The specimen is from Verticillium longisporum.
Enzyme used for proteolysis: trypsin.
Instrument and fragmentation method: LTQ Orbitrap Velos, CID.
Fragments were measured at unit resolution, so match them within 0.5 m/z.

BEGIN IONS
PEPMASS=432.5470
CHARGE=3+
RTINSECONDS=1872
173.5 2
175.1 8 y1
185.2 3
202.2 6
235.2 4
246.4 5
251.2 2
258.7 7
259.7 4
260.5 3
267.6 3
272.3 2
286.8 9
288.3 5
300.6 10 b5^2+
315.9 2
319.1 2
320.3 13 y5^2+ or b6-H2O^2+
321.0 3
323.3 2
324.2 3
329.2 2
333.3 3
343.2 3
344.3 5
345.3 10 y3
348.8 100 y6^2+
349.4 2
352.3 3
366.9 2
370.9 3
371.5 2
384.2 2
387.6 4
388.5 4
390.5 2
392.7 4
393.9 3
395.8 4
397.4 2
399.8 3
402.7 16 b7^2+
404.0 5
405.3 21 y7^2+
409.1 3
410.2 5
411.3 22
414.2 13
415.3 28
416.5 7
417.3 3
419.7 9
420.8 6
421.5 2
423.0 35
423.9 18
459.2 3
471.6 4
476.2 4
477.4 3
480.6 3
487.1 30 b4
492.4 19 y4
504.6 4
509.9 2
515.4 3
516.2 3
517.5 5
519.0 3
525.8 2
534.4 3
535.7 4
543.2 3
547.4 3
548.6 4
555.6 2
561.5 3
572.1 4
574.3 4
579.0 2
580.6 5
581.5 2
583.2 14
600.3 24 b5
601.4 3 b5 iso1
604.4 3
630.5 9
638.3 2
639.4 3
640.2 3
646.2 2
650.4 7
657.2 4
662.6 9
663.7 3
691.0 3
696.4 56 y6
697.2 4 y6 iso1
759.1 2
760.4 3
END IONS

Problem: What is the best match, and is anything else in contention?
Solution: VC[+57.0215]NLIGM[+15.9949]M[+15.9949]GLR - 0.99